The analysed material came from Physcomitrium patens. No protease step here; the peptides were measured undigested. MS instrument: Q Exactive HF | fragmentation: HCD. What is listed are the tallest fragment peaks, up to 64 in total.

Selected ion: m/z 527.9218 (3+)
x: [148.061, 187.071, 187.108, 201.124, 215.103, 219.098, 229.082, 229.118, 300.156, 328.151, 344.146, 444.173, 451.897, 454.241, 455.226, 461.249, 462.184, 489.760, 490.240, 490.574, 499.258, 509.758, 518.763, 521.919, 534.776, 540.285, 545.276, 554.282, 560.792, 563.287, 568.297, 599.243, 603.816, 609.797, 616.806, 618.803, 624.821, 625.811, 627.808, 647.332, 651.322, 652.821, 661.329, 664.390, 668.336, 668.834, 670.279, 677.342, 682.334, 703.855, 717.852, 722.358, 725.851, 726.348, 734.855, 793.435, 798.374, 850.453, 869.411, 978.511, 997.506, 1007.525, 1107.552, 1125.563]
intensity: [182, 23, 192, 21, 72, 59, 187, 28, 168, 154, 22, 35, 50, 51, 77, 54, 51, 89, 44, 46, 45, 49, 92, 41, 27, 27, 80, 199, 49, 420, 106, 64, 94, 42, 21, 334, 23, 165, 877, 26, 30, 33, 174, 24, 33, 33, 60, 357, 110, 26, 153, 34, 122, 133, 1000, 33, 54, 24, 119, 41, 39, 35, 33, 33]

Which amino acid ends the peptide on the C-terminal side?
That is glutamate (E).

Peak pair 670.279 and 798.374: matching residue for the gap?
The spacing comes out at 128.095. That corresponds to lysine (K), residue mass 128.095.

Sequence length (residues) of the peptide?
Residues: 15.

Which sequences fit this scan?
* (+42.01)-ADVEGAKAKAHQDAE - 99%

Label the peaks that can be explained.
- y1, 148.061
- internal-EG, 187.071
- internal-DV-CO, 187.108
- internal-VE-CO, 201.124
- internal-DV, 215.103
- y2, 219.098
- b2, 229.082
- internal-VE, 229.118
- a3, 300.156
- b3, 328.151
- internal-DVE, 344.146
- y4-H2O, 444.173
- y13³⁺, 451.897
- y4, 462.184
- y14³⁺, 490.240
- y14³⁺ 13C, 490.574
- y9²⁺, 499.258
- prec-H2O³⁺, 521.919
- y10²⁺, 534.776
- y11-H2O²⁺, 554.282
- b11²⁺, 560.792
- y11²⁺, 563.287
- y5, 599.243
- y12-H2O²⁺, 618.803
- b12²⁺, 624.821
- y12²⁺, 627.808
- y13-H2O²⁺, 668.336
- y13-NH3²⁺, 668.834
- y6, 670.279
- y13²⁺, 677.342
- b13²⁺, 682.334
- b14²⁺, 717.852
- y14-H2O²⁺, 725.851
- y14-NH3²⁺, 726.348
- y14²⁺, 734.855
- y7, 798.374
- y8, 869.411
- y9, 997.506
- y11-H2O, 1107.552
- y11, 1125.563